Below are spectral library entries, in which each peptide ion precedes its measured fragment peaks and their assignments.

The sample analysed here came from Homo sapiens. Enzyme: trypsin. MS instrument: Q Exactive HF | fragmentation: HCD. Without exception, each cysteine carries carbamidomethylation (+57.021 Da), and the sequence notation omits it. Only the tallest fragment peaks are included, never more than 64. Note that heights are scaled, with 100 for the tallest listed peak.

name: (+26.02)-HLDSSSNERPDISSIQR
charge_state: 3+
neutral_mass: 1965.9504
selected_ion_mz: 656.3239
ms2:
- mz: 136.087
  intensity: 100
  assignment: "a1"
- mz: 164.081
  intensity: 96
  assignment: "b1"
- mz: 845.901
  intensity: 59
  assignment: "y15++"
- mz: 788.387
  intensity: 36
  assignment: "y14++"
- mz: 902.442
  intensity: 34
  assignment: "y16++"
- mz: 915.491
  intensity: 33
  assignment: "y8"
- mz: 703.408
  intensity: 32
  assignment: "y6"
- mz: 175.119
  intensity: 30
  assignment: "y1"
- mz: 277.165
  intensity: 27
  assignment: "b2"
- mz: 249.171
  intensity: 22
  assignment: "a2"
- mz: 392.192
  intensity: 10
  assignment: "b3"
- mz: 915.955
  intensity: 9
- mz: 590.324
  intensity: 9
  assignment: "y5"
- mz: 988.393
  intensity: 8
- mz: 536.298
  intensity: 8
  assignment: "y9++"
- mz: 632.779
  intensity: 7
  assignment: "b11++"
- mz: 837.395
  intensity: 7
  assignment: "y15-NH3++"
- mz: 286.151
  intensity: 7
  assignment: "y2-NH3"
- mz: 269.124
  intensity: 6
- mz: 1101.474
  intensity: 6
- mz: 836.895
  intensity: 6
  assignment: "y15-H2O++"
- mz: 213.087
  intensity: 5
  assignment: "internal PD"
- mz: 226.118
  intensity: 5
- mz: 147.055
  intensity: 5
- mz: 779.882
  intensity: 5
  assignment: "y14-H2O++ 13C"
- mz: 526.740
  intensity: 5
  assignment: "b9++"
- mz: 744.871
  intensity: 4
  assignment: "y13++"
- mz: 158.092
  intensity: 4
  assignment: "y1-NH3"
- mz: 818.432
  intensity: 4
  assignment: "y7"
- mz: 767.341
  intensity: 4
- mz: 129.102
  intensity: 4
- mz: 776.356
  intensity: 4
  assignment: "b14++"
- mz: 893.937
  intensity: 4
  assignment: "y16-NH3++"
- mz: 873.366
  intensity: 3
- mz: 303.177
  intensity: 3
  assignment: "y2"
- mz: 701.356
  intensity: 3
  assignment: "y12++"
- mz: 503.292
  intensity: 3
  assignment: "y4"
- mz: 897.475
  intensity: 3
  assignment: "y8-H2O"
- mz: 661.288
  intensity: 3
- mz: 1275.540
  intensity: 3
- mz: 779.382
  intensity: 3
  assignment: "y14-H2O++"
- mz: 175.071
  intensity: 3
  assignment: "internal SS"
- mz: 154.061
  intensity: 3
- mz: 1360.628
  intensity: 3
- mz: 973.472
  intensity: 3
- mz: 234.123
  intensity: 3
- mz: 893.441
  intensity: 3
  assignment: "y16-H2O++"
- mz: 1054.562
  intensity: 3
  assignment: "y9-NH3"
- mz: 1388.627
  intensity: 3
- mz: 244.092
  intensity: 3
  assignment: "internal NE"
- mz: 173.128
  intensity: 3
  assignment: "internal IS-CO"
- mz: 1160.512
  intensity: 2
- mz: 201.123
  intensity: 2
  assignment: "internal IS"
- mz: 762.353
  intensity: 2
- mz: 689.321
  intensity: 2
  assignment: "b12++"
- mz: 889.402
  intensity: 2
- mz: 748.320
  intensity: 2
- mz: 458.247
  intensity: 2
  assignment: "y8++"
- mz: 268.140
  intensity: 2
- mz: 229.118
  intensity: 2
  assignment: "internal LD"
- mz: 685.399
  intensity: 2
  assignment: "y6-H2O"
- mz: 635.276
  intensity: 2
  assignment: "b6-H2O"
- mz: 642.297
  intensity: 2
- mz: 251.113
  intensity: 2
Certainty: fairly confident

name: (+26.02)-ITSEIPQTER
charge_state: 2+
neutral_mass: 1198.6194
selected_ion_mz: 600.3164
ms2:
- mz: 630.319
  intensity: 100
  assignment: "y5"
- mz: 213.159
  intensity: 91
  assignment: "a2"
- mz: 959.476
  intensity: 91
  assignment: "y8"
- mz: 175.119
  intensity: 50
  assignment: "y1"
- mz: 241.154
  intensity: 32
  assignment: "b2"
- mz: 341.145
  intensity: 29
- mz: 147.112
  intensity: 26
- mz: 743.402
  intensity: 26
  assignment: "y6"
- mz: 129.102
  intensity: 24
- mz: 223.144
  intensity: 21
  assignment: "b2-H2O"
- mz: 613.292
  intensity: 18
  assignment: "y5-NH3"
- mz: 323.134
  intensity: 18
- mz: 226.118
  intensity: 17
  assignment: "internal PQ"
- mz: 439.217
  intensity: 16
  assignment: "b4-H2O"
- mz: 872.446
  intensity: 16
  assignment: "y7"
- mz: 457.228
  intensity: 15
  assignment: "b4"
- mz: 313.150
  intensity: 14
- mz: 310.176
  intensity: 13
  assignment: "b3-H2O"
- mz: 195.149
  intensity: 13
- mz: 556.319
  intensity: 12
- mz: 130.086
  intensity: 11
- mz: 260.196
  intensity: 10
- mz: 270.109
  intensity: 10
- mz: 152.107
  intensity: 10
- mz: 158.092
  intensity: 10
  assignment: "y1-NH3"
- mz: 136.075
  intensity: 9
- mz: 1060.523
  intensity: 9
  assignment: "y9"
- mz: 217.082
  intensity: 8
  assignment: "internal SE"
- mz: 197.092
  intensity: 7
- mz: 327.166
  intensity: 6
  assignment: "internal PQT"
- mz: 185.164
  intensity: 6
- mz: 231.097
  intensity: 6
  assignment: "internal TE"
- mz: 429.233
  intensity: 5
  assignment: "a4"
- mz: 129.066
  intensity: 5
- mz: 331.233
  intensity: 5
- mz: 328.186
  intensity: 5
  assignment: "b3"
- mz: 388.181
  intensity: 5
  assignment: "y3-NH3"
- mz: 344.144
  intensity: 5
- mz: 1179.881
  intensity: 4
- mz: 941.462
  intensity: 4
  assignment: "y8-H2O"
- mz: 120.080
  intensity: 4
- mz: 854.431
  intensity: 4
  assignment: "y7-H2O"
- mz: 583.321
  intensity: 4
- mz: 326.135
  intensity: 4
- mz: 630.363
  intensity: 4
- mz: 295.139
  intensity: 4
- mz: 214.154
  intensity: 4
- mz: 185.128
  intensity: 4
- mz: 300.166
  intensity: 4
- mz: 595.282
  intensity: 4
- mz: 197.128
  intensity: 4
- mz: 229.129
  intensity: 4
- mz: 292.165
  intensity: 4
- mz: 272.171
  intensity: 4
- mz: 405.209
  intensity: 4
  assignment: "y3"
- mz: 1179.980
  intensity: 3
- mz: 583.358
  intensity: 3
- mz: 533.267
  intensity: 3
  assignment: "y4"
- mz: 212.103
  intensity: 3
- mz: 374.215
  intensity: 3
- mz: 142.122
  intensity: 3
- mz: 582.328
  intensity: 3
- mz: 1042.512
  intensity: 3
  assignment: "y9-H2O"
- mz: 570.285
  intensity: 3
Certainty: fairly confident